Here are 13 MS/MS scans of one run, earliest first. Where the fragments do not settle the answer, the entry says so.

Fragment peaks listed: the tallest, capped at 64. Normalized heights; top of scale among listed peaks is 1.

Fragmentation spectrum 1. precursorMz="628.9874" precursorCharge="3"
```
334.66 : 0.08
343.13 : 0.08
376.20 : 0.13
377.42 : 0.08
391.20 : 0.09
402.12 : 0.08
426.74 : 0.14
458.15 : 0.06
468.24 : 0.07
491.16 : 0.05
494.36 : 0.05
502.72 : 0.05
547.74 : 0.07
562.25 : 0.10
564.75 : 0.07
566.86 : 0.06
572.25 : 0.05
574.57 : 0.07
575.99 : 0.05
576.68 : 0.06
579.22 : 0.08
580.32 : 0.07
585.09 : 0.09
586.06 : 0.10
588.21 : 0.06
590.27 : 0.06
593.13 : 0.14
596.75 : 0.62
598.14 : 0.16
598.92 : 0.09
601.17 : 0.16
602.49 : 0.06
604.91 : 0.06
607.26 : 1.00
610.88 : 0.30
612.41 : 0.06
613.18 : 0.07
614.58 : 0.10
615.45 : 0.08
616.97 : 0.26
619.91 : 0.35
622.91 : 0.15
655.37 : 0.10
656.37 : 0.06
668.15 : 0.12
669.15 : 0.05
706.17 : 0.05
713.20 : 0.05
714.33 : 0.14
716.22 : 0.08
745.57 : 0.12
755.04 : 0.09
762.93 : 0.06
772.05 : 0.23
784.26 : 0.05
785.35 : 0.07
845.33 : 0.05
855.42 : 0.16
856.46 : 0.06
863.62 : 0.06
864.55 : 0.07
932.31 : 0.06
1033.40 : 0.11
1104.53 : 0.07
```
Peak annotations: y6 = 716.22; y7 = 845.33; y8 = 932.31; y9 = 1033.40; y10 = 1104.53; b5^2 = 391.20; b6^2 = 426.74; y14-18^2 = 755.04; b10-18^2 = 619.91; b4 or b11-18^2 = 668.15
Suggested sequence: (tmt)-EN(deam)GHIATSESPEEVR
ID confidence: fairly high, 85%
Next best: (tmt)-ENGHIATSESPEEVR via the M+1 peak - very low, 5%
Precursor mass error: +18.0 ppm

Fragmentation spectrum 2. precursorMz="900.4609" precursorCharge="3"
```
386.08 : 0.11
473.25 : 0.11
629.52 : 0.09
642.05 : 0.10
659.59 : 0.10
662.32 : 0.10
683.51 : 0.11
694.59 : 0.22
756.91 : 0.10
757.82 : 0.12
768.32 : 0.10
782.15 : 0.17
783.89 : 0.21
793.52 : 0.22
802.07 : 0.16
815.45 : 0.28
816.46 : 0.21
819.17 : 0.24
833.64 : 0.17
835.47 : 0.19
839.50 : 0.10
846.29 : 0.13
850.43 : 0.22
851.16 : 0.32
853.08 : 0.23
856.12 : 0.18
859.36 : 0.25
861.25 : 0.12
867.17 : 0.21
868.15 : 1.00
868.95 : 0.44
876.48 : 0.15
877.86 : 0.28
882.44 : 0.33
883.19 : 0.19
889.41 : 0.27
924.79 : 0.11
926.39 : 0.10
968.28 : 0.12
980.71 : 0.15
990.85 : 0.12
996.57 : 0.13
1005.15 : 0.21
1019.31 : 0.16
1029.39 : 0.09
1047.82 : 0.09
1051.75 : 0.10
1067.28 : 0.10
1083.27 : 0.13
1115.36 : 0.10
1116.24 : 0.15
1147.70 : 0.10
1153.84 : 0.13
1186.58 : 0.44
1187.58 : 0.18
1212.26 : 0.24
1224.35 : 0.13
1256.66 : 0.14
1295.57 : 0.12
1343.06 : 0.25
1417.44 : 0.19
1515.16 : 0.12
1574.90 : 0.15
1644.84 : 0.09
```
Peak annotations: y6 = 815.45; y14^2 = 756.91; b11 = 1186.58; b20^2 = 990.85; b22^2 = 1083.27; y11-17 = 1256.66; b10 or y9 = 1115.36; b11 iso1 = 1187.58
Suggested sequence: (tmt)-SEGAVQGEGAAPAATGGDQPPSTGK(tmt) via the M+1 peak
ID confidence: low, 60%
Next best: something unlisted - low, 40%

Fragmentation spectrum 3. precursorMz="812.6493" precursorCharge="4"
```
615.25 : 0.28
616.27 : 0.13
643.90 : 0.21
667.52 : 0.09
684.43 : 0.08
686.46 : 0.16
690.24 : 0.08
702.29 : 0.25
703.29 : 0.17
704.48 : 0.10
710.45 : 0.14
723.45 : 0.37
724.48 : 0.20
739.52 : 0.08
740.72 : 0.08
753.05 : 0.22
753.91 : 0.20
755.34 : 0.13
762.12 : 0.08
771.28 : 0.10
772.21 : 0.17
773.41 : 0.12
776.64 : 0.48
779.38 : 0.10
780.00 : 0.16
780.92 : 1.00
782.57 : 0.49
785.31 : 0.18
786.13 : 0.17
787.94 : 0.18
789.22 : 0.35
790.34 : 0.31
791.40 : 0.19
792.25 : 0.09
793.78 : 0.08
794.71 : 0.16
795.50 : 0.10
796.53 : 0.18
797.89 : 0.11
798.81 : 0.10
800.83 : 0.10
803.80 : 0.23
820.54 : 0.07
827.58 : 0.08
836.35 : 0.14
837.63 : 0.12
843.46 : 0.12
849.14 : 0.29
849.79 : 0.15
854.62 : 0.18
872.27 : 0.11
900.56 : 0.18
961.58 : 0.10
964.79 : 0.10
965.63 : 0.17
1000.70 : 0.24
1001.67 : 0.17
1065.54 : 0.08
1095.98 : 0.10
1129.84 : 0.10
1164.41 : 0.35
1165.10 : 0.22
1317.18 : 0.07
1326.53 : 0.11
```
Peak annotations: y5 = 615.25; y6 = 702.29; y7 = 789.22; b10^2 = 723.45; b12^2 = 836.35; b13^2 = 900.56; b15^2 = 1000.70; b17^2 = 1129.84; y6-18 = 684.43; y5 iso1 = 616.27
Suggested sequence: (tmt)-STASGPDK(tmt)NEPEQEAEESLSSPQSQR via the M+1 peak
ID confidence: fairly high, 90%

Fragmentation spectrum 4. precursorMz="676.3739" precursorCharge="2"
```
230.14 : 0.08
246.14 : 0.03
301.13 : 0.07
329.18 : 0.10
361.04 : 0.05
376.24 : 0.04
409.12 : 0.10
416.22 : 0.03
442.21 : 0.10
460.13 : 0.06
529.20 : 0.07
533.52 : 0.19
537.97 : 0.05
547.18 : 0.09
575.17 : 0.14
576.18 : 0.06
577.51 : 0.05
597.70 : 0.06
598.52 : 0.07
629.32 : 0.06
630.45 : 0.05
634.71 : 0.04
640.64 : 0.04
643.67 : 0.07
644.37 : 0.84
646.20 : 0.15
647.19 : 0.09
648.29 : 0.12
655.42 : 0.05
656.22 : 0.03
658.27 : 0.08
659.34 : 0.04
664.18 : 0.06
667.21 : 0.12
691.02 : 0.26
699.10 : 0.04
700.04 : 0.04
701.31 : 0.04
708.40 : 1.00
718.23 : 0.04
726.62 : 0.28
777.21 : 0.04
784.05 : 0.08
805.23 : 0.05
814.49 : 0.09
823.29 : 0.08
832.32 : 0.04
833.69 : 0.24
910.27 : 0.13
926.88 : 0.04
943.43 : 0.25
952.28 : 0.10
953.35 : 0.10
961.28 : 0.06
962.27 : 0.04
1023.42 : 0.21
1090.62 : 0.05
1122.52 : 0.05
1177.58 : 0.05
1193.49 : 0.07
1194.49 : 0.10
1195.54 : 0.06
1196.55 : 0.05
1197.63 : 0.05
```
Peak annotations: y3 = 409.12; y6 = 708.40; y7 = 823.29; y8 = 910.27; y9 = 1023.42; b1 = 329.18; b2 = 442.21; b3 = 529.20; b4 = 644.37; b5 = 701.31; b6 = 814.49; b7 = 943.43; b8 = 1090.62; b9 = 1177.58; y7-18 = 805.23; a1 = 301.13; p-18^2 = 667.21
Suggested sequence: (tmt)-VLSN(deam)GIEFSR
ID confidence: high, 99%
Precursor mass error: -1.0 ppm

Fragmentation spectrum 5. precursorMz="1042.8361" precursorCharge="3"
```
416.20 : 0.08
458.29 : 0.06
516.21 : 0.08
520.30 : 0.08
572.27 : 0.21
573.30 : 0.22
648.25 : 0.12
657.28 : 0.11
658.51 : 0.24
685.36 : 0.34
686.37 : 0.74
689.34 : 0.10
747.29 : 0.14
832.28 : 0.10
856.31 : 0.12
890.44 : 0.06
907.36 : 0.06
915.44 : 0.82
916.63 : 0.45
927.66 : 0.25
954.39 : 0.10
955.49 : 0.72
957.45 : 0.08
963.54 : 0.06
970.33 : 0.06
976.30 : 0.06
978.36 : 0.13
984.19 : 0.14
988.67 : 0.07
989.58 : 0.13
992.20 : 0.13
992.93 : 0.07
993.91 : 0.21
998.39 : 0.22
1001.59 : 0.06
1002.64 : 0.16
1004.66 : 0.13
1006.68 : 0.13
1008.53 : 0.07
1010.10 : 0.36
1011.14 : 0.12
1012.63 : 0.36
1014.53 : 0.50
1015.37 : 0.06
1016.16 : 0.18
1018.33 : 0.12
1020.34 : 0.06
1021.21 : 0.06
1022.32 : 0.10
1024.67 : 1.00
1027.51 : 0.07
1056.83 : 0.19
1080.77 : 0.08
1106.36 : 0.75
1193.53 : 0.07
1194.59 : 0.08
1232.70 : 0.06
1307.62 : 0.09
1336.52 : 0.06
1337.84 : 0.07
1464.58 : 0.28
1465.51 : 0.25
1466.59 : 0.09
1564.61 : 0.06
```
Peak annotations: y4 = 689.34; y6 = 915.44; y6^2 = 458.29; y7 = 1014.53; y8^2 = 572.27; y11 = 1564.61; y15^2 = 1024.67; b3 = 573.30; b9 = 1336.52; b10 = 1464.58; b13^2 = 927.66; b14^2 = 992.20; b15^2 = 1056.83; b16^2 = 1106.36; a2 = 416.20; y6 iso1 = 916.63; y7 iso1 = 1015.37; b10 iso1 = 1465.51
Suggested sequence: (tmt)-TP(ox)EVFQMEEQPEYEEVPEPESK(tmt) via the M+1 peak
ID confidence: low, 55%
Next best: (tmt)-TPEVFQM(ox)EEQPEYEEVPEPESK(tmt) via the M+1 peak - very low, 30%; something unlisted - very low, 15%

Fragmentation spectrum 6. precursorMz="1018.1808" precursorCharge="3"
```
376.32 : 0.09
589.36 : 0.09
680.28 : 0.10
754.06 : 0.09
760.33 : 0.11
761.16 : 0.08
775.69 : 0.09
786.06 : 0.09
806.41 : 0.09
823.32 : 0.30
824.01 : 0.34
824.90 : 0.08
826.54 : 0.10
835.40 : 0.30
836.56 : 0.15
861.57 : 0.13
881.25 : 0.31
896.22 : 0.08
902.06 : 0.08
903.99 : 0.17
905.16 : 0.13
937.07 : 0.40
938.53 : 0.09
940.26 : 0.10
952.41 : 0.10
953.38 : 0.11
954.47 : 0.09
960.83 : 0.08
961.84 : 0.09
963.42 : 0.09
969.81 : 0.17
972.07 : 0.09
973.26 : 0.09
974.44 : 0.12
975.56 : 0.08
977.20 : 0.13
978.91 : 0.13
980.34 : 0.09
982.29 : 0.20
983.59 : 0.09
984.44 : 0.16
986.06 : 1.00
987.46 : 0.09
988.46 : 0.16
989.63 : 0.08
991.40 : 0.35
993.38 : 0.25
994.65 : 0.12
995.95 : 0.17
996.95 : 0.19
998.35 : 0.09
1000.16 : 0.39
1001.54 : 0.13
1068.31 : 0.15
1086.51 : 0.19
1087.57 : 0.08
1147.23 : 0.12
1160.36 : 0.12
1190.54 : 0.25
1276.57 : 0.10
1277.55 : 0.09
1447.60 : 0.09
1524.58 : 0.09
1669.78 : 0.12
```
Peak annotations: y7 = 760.33; y8 = 861.57; y10 = 1086.51; b4 = 680.28; b10 = 1276.57; b13^2 = 806.41; b16^2 = 940.26; b17^2 = 983.59; b7-18 = 960.83; y10 iso1 = 1087.57; b10 iso1 = 1277.55
Suggested sequence: (tmt)-ESSFSPNQAVTFSPLGSPQTPQATSTR via the M+1 peak
ID confidence: fairly high, 90%

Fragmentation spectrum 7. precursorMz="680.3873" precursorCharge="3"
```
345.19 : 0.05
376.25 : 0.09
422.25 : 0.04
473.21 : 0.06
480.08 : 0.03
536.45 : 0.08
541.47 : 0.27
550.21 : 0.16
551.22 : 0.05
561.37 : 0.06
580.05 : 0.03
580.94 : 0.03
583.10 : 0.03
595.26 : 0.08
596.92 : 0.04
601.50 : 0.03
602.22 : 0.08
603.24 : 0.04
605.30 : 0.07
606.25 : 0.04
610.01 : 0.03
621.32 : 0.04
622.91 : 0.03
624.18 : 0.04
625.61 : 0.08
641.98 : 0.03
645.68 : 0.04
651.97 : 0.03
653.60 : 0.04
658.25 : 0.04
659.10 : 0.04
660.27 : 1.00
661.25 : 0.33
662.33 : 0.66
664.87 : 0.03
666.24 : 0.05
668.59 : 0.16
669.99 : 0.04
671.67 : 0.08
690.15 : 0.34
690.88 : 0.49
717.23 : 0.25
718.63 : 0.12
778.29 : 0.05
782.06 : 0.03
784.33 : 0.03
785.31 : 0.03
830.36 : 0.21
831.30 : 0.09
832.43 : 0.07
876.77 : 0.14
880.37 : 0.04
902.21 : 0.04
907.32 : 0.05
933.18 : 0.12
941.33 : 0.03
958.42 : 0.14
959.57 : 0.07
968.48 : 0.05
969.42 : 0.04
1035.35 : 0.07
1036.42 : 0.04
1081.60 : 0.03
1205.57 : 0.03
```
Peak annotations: y3 = 345.19; y4 = 473.21; y5 = 602.22; y6 = 717.23; y7 = 830.36; y8 = 958.42; y9^2 = 536.45; y11^2 = 641.98; y12^2 = 690.15; b3 = 561.37; b4 = 660.27; b7 = 968.48; b8 = 1081.60; b8^2 = 541.47; b9^2 = 605.30; b10^2 = 662.33; b14^2 = 876.77; b15^2 = 933.18; y5 iso1 = 603.24; b4 iso1 = 661.25; y7 iso1 = 831.30; y8 iso1 = 959.57; b7 iso1 = 969.42
Suggested sequence: (tmt)-LFAVPPNLQLN(deam)EQGLR
ID confidence: fairly high, 90%
Next best: (tmt)-LFAVPPNLQLNEQ(deam)GLR - very low, 5%
Precursor mass error: -0.7 ppm

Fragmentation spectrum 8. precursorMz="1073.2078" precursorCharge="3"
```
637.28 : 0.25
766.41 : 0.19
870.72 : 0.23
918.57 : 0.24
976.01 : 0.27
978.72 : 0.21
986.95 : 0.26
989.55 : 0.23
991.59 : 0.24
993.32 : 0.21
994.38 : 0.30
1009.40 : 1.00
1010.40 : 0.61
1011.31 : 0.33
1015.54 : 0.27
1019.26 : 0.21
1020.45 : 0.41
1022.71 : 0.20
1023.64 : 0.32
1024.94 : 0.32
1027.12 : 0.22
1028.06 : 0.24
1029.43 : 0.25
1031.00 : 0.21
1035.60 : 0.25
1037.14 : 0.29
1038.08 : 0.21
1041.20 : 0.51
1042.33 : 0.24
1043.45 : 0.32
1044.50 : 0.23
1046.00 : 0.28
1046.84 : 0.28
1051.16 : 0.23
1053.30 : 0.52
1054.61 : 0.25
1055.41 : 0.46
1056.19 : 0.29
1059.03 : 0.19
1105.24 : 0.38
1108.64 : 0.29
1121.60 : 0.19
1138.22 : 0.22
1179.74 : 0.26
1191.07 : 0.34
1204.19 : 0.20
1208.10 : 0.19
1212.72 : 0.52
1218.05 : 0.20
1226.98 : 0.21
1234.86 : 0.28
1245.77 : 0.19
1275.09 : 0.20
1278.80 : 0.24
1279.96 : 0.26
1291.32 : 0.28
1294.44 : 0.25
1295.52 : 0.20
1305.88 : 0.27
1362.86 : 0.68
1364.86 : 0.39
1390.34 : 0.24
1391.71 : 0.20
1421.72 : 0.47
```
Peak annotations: y5 = 637.28; y6 = 766.41; y8 = 1009.40; y9 = 1108.64; y10 = 1179.74; y11 = 1294.44; b9 = 1035.60; b15^2 = 870.72; b18^2 = 1020.45; b19^2 = 1055.41; b20^2 = 1105.24; b22^2 = 1226.98; b23^2 = 1291.32; b24^2 = 1364.86; y8 iso1 = 1010.40; y11 iso1 = 1295.52
Suggested sequence: (tmt)-VPSSSYGAGELLDFSLADAVN(deam)QEFLTTR
ID confidence: low, 60%
Next best: (tmt)-VPSSSYGAGELLDFSLADAVNQ(deam)EFLTTR - very low, 30%

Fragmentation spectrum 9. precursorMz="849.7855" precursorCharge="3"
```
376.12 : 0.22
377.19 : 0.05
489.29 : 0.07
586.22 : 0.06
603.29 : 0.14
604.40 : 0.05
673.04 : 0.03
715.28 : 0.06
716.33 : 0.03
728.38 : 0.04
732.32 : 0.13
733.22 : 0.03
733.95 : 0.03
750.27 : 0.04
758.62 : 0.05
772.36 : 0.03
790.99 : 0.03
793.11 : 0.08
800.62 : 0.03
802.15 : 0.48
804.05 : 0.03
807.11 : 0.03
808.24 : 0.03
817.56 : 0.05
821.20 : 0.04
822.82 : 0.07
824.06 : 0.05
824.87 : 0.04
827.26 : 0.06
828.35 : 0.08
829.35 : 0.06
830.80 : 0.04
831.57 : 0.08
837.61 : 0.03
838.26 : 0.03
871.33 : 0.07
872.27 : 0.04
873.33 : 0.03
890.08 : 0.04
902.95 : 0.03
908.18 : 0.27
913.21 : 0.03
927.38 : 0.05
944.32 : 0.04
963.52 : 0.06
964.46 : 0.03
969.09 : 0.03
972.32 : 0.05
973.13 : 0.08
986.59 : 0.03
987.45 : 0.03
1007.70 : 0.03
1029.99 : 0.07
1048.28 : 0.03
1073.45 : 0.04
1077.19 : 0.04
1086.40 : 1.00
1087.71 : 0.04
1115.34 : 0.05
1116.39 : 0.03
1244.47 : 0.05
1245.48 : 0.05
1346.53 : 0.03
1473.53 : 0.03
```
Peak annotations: y1 = 376.12; y2 = 489.29; y3 = 603.29; y4 = 732.32; y7 = 1073.45; y12^2 = 838.26; b5 = 871.33; b8 = 1244.47; b10 = 1473.53; b11^2 = 802.15; b13^2 = 908.18; b14^2 = 972.32; b16^2 = 1086.40; y3-17 = 586.22; y4-17 = 715.28; y5-17 = 828.35; b11-18^2 or b11-17^2 = 793.11; y1 iso1 = 377.19; y3 iso1 = 604.40; y4 iso1 = 733.22; b5 iso1 = 872.27
Suggested sequence: (tmt)-WDLNIDEETQEVLENLK(tmt) via the M+1 peak
ID confidence: high, 98%

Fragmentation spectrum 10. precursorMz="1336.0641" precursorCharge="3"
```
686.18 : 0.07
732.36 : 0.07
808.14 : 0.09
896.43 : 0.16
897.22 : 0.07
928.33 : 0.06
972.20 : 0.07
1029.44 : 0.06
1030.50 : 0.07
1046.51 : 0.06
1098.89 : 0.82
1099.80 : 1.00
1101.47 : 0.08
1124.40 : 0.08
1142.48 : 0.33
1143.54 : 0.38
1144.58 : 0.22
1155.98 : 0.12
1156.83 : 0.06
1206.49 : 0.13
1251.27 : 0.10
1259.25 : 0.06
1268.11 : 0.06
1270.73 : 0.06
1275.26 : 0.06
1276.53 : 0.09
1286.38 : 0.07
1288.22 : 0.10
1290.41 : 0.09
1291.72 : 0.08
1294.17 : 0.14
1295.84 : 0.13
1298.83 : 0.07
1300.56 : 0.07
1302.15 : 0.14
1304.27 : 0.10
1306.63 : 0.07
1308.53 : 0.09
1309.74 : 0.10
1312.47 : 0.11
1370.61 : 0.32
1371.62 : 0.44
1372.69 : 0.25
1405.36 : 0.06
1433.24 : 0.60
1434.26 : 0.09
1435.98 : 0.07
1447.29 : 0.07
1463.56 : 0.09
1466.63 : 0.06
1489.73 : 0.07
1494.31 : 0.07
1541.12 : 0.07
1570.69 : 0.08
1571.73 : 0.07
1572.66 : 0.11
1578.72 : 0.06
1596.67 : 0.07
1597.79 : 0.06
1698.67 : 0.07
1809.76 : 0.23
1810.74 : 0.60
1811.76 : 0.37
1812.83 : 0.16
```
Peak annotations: y5 = 732.36; y11 = 1370.61; y13 = 1570.69; y17^2 = 972.20; y20^2 = 1098.89; b8 = 928.33; b9 = 1029.44; b10 = 1142.48; b17 = 1809.76; b31^2 = 1572.66; y12-17 = 1466.63; b10-18 = 1124.40; y13 iso1 = 1571.73
Suggested sequence: (tmt)-GEGAGIDVTLPAGEVTLPGVSGDISLPEVALEGLEGK(tmt) via the M+1 peak
ID confidence: low, 60%
Next best: something unlisted - low, 40%

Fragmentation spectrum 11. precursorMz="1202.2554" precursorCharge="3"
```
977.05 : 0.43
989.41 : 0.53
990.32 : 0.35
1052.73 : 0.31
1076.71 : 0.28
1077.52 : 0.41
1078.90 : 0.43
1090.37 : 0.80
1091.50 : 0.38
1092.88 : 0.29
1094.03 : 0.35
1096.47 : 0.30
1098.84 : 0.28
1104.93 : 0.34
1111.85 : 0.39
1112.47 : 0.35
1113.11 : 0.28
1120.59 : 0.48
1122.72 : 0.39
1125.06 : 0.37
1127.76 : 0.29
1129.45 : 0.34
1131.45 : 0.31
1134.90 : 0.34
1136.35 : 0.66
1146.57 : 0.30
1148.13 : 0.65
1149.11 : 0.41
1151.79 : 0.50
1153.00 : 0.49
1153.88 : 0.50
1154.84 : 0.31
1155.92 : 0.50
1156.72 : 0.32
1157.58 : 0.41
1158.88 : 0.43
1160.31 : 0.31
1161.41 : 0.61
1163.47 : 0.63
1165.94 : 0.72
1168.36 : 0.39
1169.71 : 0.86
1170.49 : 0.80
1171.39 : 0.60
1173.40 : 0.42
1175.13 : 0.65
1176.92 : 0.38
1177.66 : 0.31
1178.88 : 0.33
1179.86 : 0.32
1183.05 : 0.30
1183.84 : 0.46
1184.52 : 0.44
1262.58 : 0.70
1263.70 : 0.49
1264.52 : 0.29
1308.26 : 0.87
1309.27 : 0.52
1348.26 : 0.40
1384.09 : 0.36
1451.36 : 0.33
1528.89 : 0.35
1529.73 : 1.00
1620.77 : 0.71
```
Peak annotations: y10 = 989.41; y11 = 1090.37; y22^2 = 1127.76; b8 = 1163.47; b9 = 1262.58; b18^2 = 1076.71; b22^2 = 1308.26; y10 iso1 = 990.32; y11 iso1 = 1091.50; b9 iso1 = 1263.70
Suggested sequence: (tmt)-LETTWMTAVSLSEMAAEAAYQTGADQASITAR via the M+1 peak
ID confidence: low, 60%
Next best: something unlisted - low, 40%

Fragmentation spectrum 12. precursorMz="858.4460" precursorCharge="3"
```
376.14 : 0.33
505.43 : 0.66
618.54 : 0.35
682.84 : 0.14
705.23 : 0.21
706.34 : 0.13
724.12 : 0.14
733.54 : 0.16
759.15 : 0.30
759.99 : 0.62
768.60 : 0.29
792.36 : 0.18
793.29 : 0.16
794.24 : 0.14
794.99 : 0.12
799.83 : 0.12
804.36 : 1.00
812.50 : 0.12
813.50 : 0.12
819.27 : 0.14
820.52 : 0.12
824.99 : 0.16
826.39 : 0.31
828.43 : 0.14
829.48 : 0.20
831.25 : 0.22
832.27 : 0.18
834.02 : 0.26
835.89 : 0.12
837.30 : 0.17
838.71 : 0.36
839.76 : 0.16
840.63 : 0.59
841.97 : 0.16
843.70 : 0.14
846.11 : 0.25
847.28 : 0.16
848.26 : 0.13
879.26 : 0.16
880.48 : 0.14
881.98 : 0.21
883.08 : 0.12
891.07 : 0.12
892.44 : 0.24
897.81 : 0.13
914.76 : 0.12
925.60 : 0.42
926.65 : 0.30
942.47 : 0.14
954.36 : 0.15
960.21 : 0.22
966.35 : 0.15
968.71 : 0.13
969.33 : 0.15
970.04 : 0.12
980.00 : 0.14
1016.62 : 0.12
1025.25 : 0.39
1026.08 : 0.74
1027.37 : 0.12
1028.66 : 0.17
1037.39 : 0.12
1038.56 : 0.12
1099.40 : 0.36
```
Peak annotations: none made
Suggested sequence: none found

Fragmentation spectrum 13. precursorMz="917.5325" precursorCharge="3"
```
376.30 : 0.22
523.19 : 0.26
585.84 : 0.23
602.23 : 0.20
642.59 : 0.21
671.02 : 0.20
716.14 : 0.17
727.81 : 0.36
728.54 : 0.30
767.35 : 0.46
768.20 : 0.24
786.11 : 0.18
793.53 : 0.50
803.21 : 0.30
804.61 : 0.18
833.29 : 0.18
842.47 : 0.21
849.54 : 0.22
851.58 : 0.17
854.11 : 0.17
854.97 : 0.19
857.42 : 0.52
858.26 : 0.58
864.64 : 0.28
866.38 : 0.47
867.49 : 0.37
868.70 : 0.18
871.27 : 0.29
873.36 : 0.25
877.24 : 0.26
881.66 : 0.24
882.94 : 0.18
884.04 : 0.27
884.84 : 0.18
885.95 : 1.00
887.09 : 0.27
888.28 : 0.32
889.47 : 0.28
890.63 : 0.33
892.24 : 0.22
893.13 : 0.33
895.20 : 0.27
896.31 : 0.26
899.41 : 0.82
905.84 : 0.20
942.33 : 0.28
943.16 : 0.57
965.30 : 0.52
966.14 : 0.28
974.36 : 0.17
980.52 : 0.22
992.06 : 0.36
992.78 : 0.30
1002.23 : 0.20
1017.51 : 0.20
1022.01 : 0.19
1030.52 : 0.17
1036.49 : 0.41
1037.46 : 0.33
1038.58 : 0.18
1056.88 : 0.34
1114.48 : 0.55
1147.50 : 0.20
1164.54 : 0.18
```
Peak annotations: y1 = 376.30; y2 = 523.19; y4 = 767.35; y5 = 866.38; y7 = 1036.49; y8 = 1164.54; y13^2 = 854.97; y17^3 = 803.21; b6^2 = 585.84; b7^2 = 642.59; b8^2 = 671.02; b9^2 = 727.81; b10^2 = 793.53; b11^2 = 857.42; b12^2 = 885.95; b14^2 = 992.06; b15^2 = 1056.88; b16^2 = 1114.48; y8-17 = 1147.50; b13^2 or b4 = 942.33; y4 iso1 = 768.20; y7 iso1 = 1037.46
Suggested sequence: (tmt)-LK(tmt)LEVELGNMQGLVEDFK(tmt) via the M+1 peak
ID confidence: high, 99%

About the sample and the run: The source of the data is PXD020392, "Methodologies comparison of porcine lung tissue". Organism(s): Sus scrofa domesticus. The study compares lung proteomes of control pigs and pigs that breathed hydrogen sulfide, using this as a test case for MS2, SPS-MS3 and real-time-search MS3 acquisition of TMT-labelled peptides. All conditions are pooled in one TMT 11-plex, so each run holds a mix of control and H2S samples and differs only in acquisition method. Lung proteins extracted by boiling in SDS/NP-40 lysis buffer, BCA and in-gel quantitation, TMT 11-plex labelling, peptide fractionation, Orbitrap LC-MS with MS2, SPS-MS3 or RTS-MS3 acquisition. The enzyme used for digestion was trypsin. Precursors were fragmented using CID; instrument: Orbitrap Fusion Lumos. Expect fragment mass errors of up to 0.5 m/z.